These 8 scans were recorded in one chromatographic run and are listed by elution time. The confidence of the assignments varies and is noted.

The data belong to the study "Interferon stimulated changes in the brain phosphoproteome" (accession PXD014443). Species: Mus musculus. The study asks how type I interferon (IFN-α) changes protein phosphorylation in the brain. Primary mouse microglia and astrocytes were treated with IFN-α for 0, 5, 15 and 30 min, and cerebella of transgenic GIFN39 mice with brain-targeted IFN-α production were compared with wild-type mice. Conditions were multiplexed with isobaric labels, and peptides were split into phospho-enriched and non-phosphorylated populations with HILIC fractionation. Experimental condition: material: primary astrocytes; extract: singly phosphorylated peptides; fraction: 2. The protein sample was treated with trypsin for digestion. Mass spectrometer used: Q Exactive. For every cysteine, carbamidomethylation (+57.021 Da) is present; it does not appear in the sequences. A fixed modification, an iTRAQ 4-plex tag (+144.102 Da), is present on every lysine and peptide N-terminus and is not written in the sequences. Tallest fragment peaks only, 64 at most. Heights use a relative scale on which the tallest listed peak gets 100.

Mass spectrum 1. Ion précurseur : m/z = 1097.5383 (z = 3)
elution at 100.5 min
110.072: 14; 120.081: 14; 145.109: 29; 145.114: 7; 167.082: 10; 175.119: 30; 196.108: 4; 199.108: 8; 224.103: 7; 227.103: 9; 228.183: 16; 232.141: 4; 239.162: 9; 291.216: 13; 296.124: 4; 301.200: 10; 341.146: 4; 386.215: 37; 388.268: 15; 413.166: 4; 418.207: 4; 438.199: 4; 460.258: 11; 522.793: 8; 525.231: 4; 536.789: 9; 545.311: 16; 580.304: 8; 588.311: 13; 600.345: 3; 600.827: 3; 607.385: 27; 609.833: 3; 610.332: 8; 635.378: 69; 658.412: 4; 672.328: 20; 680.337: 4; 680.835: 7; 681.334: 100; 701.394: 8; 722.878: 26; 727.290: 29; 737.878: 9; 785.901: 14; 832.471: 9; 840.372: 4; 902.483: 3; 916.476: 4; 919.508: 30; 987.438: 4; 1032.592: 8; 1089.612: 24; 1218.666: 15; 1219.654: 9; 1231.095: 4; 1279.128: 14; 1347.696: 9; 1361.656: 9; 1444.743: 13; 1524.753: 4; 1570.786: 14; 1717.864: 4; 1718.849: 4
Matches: {"SMKPPGGESSDLFGS(ph)PEEGISSSKPNR selected as M+1": "confident"}
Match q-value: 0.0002
Identified fragments: {"imm. F": 120.081, "whole tag": 145.109, "y1": 175.119, "int PE-CO": 199.108, "int PE": 227.103, "b1": 232.141, "int PGGE": 341.146, "y3": 386.215, "int PEEG": 413.166, "int PPGGE": 438.199, "y7++": 460.258, "int PPGGES": 525.231, "b8++": 536.789, "y9++": 545.311, "b9++": 580.304, "y10-H2O++": 600.827, "a3": 607.385, "y10++": 609.833, "y10++ isotope": 610.332, "b3": 635.378, "y4": 658.412, "b11-H2O++": 672.328, "b11++": 681.334, "y12++": 722.878, "b12++": 737.878, "y14-H3PO4++": 785.901, "y6": 832.471, "y7-NH3": 902.483, "y7": 919.508, "y8": 1032.592, "y9": 1089.612, "y10": 1218.666, "y24-H3PO4++": 1279.128, "y11": 1347.696, "b11": 1361.656, "y12": 1444.743, "y14-H3PO4": 1570.786, "y15-H3PO4": 1717.864}

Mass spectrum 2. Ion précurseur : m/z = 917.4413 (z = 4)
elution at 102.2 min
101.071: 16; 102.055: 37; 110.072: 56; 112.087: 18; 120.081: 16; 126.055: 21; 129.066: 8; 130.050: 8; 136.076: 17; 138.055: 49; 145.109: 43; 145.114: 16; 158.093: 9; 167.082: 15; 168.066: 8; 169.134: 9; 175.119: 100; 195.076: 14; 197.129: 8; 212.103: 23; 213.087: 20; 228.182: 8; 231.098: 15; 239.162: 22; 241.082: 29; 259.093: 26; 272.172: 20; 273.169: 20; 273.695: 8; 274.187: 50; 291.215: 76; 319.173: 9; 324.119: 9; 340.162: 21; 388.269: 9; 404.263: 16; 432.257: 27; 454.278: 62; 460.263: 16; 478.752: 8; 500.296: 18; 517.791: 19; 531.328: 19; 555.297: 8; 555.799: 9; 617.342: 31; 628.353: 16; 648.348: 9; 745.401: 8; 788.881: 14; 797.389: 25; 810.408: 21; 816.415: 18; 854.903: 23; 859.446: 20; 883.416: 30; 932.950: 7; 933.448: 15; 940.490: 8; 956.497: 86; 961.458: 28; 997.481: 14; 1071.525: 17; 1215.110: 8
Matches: {"QLNQTASAPNHTADN(deam)GVGAEEETLDPNQYYK selected as M+2": "fairly confident"}
Identified fragments: {"imm. Q": 101.071, "imm. E": 102.055, "imm. H": 110.072, "int GA": 129.066, "imm. Y": 136.076, "whole tag": 145.109, "int PN": 212.103, "int DP": 213.087, "int ET": 231.098, "int EE-H2O": 241.082, "int EE": 259.093, "b1": 273.169, "y1-NH3": 274.187, "y1": 291.215, "int PNQ": 340.162, "y2": 454.278, "y6++": 478.752, "b3": 500.296, "y3": 617.342, "b4": 628.353, "y4": 745.401, "b14-NH3++": 788.881, "b14++": 797.389, "b15++": 854.903, "y5": 859.446, "b16++": 883.416, "b17++": 932.950, "b17++ isotope": 933.448, "b8-H2O": 940.490, "y6": 956.497, "b18++": 961.458, "y7": 1071.525}

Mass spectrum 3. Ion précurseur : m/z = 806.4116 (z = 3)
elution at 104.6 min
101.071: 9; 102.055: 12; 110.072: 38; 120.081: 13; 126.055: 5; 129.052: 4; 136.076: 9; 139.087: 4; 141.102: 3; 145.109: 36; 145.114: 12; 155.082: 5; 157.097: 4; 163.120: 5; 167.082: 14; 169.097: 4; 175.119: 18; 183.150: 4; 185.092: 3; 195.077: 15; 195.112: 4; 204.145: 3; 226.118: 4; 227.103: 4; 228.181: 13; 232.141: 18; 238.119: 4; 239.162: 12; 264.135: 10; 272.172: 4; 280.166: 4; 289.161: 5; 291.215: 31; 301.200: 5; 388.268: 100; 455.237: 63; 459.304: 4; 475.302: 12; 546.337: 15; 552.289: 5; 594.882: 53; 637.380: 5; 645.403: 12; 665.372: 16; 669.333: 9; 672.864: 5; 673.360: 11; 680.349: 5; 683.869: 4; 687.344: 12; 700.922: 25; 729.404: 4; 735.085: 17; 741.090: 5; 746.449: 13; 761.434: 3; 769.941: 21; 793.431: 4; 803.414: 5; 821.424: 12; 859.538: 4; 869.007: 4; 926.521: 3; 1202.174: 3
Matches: {"SGPSPLS(ph)S(ph)PN(deam)GKLTVASPK": "tentative", "SGPS(ph)PLSS(ph)PNGKLTVASPK selected as M+1": "doubtful", "SGPS(ph)PLS(ph)SPNGKLTVASPK selected as M+1": "doubtful"}
Identified fragments (best match): {"whole tag": 145.109, "int GP": 155.082, "int PS-CO": 157.097, "int PS-H2O": 167.082, "int PS": 185.092, "a1": 204.145, "b1": 232.141, "b2": 289.161, "y1": 291.215, "y2": 388.268, "b4-H2O": 455.237, "y3": 475.302, "y4": 546.337, "b5-H2O": 552.289, "y9++": 594.882, "y5": 645.403, "b6-H2O": 665.372, "y11++": 700.922, "y6": 746.449, "y7": 859.538}

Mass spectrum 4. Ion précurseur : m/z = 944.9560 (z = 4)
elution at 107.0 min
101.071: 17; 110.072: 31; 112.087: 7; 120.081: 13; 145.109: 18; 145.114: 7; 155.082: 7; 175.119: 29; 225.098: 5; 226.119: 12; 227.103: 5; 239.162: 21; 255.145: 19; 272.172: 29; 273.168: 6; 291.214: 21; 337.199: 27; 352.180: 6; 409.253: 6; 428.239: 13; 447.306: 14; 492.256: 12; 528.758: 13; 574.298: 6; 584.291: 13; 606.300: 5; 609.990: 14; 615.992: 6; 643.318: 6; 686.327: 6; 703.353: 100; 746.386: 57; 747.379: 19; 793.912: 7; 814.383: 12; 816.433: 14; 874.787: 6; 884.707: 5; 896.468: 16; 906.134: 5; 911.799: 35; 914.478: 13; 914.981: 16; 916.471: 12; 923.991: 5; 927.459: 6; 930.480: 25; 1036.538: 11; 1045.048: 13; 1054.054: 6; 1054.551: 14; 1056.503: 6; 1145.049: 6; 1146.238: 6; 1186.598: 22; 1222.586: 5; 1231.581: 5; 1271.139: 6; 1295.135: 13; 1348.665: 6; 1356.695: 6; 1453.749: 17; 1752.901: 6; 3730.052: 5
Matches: {"SSHQTELEVPRT(ph)PRT(ph)PTTPGLGAQNLPNGYPR selected as M+1": "leaning", "SSHQTELEVPRT(ph)PRTPTT(ph)PGLGAQNLPNGYPR selected as M+1": "doubtful"}
Identified fragments (best match): {"imm. Q": 101.071, "imm. H": 110.072, "imm. R-NH3": 112.087, "whole tag": 145.109, "int PG": 155.082, "y1": 175.119, "int SH": 225.098, "y2-NH3": 255.145, "y2": 272.172, "y6++": 352.180, "a3": 428.239, "y4": 492.256, "b8++": 528.758, "b4": 584.291, "y5": 606.300, "y6-NH3": 686.327, "y6": 703.353, "b12-H3PO4++": 746.386, "b6": 814.383, "y7": 816.433, "b7": 927.459, "y8": 930.480, "y20-H3PO4++": 1045.048, "b8": 1056.503, "y11": 1186.598, "y13": 1356.695, "y14": 1453.749, "y17": 1752.901}

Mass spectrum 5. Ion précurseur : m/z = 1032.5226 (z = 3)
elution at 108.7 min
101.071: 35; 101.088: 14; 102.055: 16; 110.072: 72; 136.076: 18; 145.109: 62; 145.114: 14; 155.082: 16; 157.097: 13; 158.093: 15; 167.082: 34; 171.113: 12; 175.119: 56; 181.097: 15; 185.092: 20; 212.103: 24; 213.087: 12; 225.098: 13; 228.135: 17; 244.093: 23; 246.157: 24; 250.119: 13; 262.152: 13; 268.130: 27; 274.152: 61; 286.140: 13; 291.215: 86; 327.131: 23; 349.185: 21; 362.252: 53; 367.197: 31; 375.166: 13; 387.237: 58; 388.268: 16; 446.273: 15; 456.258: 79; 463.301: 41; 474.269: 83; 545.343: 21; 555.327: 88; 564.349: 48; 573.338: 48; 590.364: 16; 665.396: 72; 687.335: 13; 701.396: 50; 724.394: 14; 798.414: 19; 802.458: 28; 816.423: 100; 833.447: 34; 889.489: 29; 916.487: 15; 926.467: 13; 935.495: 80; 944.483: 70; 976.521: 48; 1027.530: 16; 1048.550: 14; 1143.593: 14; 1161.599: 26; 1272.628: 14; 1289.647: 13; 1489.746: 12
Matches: {"ELSVQDQPSLS(ph)PTSLQNASSHTTTAK": "leaning", "ELSVQDQPS(ph)LSPTSLQNASSHTTTAK": "doubtful", "ELSVQDQPSLSPTS(ph)LQNASSHTTTAK": "doubtful", "ELSVQDQPSLSPT(ph)SLQNASSHTTTAK": "doubtful"}
Identified fragments (best match): {"imm. Q": 101.071, "imm. E": 102.055, "imm. H": 110.072, "whole tag": 145.109, "int PS-CO": 157.097, "int PS-H2O": 167.082, "int PS": 185.092, "int SH": 225.098, "int VQ": 228.135, "int QD": 244.093, "a1": 246.157, "int PTS-H2O": 268.130, "b1": 274.152, "int PTS": 286.140, "y1": 291.215, "y2": 362.252, "b2": 387.237, "a3": 446.273, "b3-H2O": 456.258, "y3": 463.301, "b3": 474.269, "a4": 545.343, "b4-H2O": 555.327, "y4": 564.349, "b4": 573.338, "y5": 665.396, "b5": 701.396, "b6-H2O": 798.414, "y6": 802.458, "b6": 816.423, "y7": 889.489, "a7": 916.487, "b7-H2O": 926.467, "y17-H3PO4++": 935.495, "b7": 944.483, "y8": 976.521, "y19-H3PO4++": 1027.530, "y10-H2O": 1143.593, "y10": 1161.599, "y11-NH3": 1272.628, "y11": 1289.647}

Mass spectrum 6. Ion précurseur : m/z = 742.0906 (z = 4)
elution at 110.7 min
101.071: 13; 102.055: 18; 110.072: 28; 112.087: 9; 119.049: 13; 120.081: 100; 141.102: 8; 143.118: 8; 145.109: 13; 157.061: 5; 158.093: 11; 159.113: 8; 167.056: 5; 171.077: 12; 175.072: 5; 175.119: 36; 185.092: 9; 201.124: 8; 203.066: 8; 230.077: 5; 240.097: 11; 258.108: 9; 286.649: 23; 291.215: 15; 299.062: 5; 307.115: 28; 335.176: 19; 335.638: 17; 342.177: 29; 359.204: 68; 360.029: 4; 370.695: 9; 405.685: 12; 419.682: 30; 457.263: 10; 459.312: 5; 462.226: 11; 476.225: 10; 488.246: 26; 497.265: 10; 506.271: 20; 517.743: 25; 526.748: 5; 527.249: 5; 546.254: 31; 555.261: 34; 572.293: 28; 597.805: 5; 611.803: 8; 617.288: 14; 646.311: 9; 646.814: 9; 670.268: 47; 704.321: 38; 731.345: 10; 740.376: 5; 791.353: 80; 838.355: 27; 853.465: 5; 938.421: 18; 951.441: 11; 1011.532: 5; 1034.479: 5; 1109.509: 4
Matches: {"RS(ph)SDPALTGLSTSVSDNNFSSEEPSR selected as M+1": "tentative", "RSS(ph)DPALTGLSTSVSDNNFSSEEPSR selected as M+1": "doubtful"}
Identified fragments (best match): {"imm. E": 102.055, "imm. R-NH3": 112.087, "imm. F": 120.081, "whole tag": 145.109, "int SS-H2O": 157.061, "y1-NH3": 158.093, "int SS": 175.072, "y1": 175.119, "int PS": 185.092, "int LS": 201.124, "int SD": 203.066, "int DN": 230.077, "b4-H3PO4++": 286.649, "b5-H3PO4++": 335.176, "b4++": 335.638, "y3-NH3": 342.177, "y3": 359.204, "b6-H3PO4++": 370.695, "b6++": 419.682, "b3-H3PO4": 457.263, "b7++": 476.225, "y4": 488.246, "b9-H3PO4++": 506.271, "b8-H2O++": 517.743, "b8++": 526.748, "a3": 527.249, "b9-H2O++": 546.254, "b9++": 555.261, "b4-H3PO4": 572.293, "b10++": 611.803, "y5": 617.288, "b11-H2O++": 646.311, "b11-H2O++ isotope": 646.814, "b4": 670.268, "y6": 704.321, "b6-H3PO4": 740.376, "y7": 791.353, "b6": 838.355, "b7-H3PO4": 853.465, "y8": 938.421, "b7": 951.441, "b9-H3PO4": 1011.532, "b8-H2O": 1034.479, "b9": 1109.509}

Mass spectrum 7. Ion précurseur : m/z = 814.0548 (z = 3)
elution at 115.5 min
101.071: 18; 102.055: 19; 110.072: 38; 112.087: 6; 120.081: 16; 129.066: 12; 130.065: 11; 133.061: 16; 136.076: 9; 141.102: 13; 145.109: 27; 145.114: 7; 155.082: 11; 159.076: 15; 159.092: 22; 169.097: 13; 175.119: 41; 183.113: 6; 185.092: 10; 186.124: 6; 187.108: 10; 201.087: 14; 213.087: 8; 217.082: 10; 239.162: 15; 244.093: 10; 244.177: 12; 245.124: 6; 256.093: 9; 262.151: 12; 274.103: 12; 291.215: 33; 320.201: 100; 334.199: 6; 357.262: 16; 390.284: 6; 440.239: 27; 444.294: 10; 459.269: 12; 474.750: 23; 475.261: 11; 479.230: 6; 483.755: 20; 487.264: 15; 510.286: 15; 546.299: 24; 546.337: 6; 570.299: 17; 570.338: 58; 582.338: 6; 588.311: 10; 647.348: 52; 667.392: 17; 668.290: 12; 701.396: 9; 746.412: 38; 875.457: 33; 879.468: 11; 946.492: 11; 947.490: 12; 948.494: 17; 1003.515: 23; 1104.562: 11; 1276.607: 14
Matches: {"VISGS(ph)PPDSVGDTGAEVTANVSR selected as M+1": "confident"}
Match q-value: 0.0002
Identified fragments: {"imm. E": 102.055, "imm. R-NH3": 112.087, "whole tag": 145.109, "y1": 175.119, "b1": 244.177, "y2-NH3": 245.124, "int GDT-H2O": 256.093, "y2": 262.151, "int GDT": 274.103, "b2": 357.262, "b3": 444.294, "y4": 475.261, "y5": 546.299, "b5-H3PO4": 570.338, "y6": 647.348, "b6-H3PO4": 667.392, "y7": 746.412, "y8": 875.457, "b8-H3PO4": 879.468, "y9": 946.492, "y9 isotope": 947.490, "y10": 1003.515, "y11": 1104.562, "y13": 1276.607}

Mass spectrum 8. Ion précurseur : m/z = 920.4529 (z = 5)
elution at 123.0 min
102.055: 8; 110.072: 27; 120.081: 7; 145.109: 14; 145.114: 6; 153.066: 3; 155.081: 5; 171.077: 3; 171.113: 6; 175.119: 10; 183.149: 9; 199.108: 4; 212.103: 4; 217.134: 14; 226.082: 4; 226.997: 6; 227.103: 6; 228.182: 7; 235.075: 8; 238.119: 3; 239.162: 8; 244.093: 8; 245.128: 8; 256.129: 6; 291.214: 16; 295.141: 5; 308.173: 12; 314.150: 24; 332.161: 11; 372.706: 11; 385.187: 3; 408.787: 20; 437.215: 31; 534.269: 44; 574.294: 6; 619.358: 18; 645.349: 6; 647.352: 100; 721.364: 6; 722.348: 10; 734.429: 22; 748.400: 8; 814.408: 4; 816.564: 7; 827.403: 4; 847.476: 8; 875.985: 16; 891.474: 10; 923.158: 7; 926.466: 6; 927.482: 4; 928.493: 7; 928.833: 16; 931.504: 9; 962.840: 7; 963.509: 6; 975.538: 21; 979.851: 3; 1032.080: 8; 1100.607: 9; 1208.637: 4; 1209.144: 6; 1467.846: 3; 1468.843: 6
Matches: {"YEPIPFSASM(ox)NESTPTGITDHIAQGPEPNLEES(ph)PKRK selected as M+2": "leaning", "YEPIPFSASM(ox)N(deam)ESTPTGITDHIAQGPEPNLEES(ph)PKRK selected as M+1": "doubtful"}
Identified fragments (best match): {"imm. E": 102.055, "imm. H": 110.072, "imm. F": 120.081, "whole tag": 145.109, "int GP": 155.081, "int GI": 171.113, "int TP": 199.108, "int PN": 212.103, "int PF-CO": 217.134, "int NE-H2O": 226.082, "int EP": 227.103, "int SM(ox)": 235.075, "int PTG-H2O": 238.119, "int NE": 244.093, "int PF": 245.128, "int PTG": 256.129, "y1": 291.214, "b1": 308.173, "int PFS-H2O": 314.150, "int PFS": 332.161, "y4++": 408.787, "b2": 437.215, "b3": 534.269, "a4": 619.358, "b4": 647.352, "y10-H3PO4++": 734.429, "y4": 816.564, "y12-H3PO4++": 847.476, "y13-H3PO4++": 875.985, "b6": 891.474, "y15-H3PO4++": 975.538, "y16-H3PO4++": 1032.080, "y17-H3PO4++": 1100.607, "y19-H3PO4++": 1208.637, "y19-H3PO4++ isotope": 1209.144, "y10-H3PO4": 1467.846, "y10-H3PO4 isotope": 1468.843}